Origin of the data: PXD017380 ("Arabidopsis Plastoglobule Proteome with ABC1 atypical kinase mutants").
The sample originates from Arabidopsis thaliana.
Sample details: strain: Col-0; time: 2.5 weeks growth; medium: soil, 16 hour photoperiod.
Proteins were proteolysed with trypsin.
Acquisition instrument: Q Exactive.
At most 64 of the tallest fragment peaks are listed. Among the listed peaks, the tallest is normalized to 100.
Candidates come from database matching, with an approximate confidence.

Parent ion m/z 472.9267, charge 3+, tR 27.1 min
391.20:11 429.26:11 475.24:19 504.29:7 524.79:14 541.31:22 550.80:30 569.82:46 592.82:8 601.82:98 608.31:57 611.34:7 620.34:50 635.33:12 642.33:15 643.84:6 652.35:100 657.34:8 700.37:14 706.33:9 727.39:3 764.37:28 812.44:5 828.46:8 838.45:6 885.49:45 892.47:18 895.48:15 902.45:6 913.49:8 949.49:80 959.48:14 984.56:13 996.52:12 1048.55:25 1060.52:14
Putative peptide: ITGPVGKEMLM(+15.99)PK (prob. 50%); else LTGPVGKEMLM(+15.99)PK (prob. 50%)
Ions assigned (first sequence):
mz,ion
391.20,y3
504.29,y4
635.33,y5
764.37,y6
892.47,y7
949.49,y8
475.24,y8++
1048.55,y9
524.79,y9++
601.82,y11++
652.35,y12++
913.49,b9
700.37,y6-CH4SO
984.56,y9-CH4SO
569.82,y11-CH4SO++
592.82,y11-H2O++
620.34,y12-CH4SO++
643.84,y12-NH3++
895.48,b9-H2O
885.49,a9
642.33,int. PVGKEM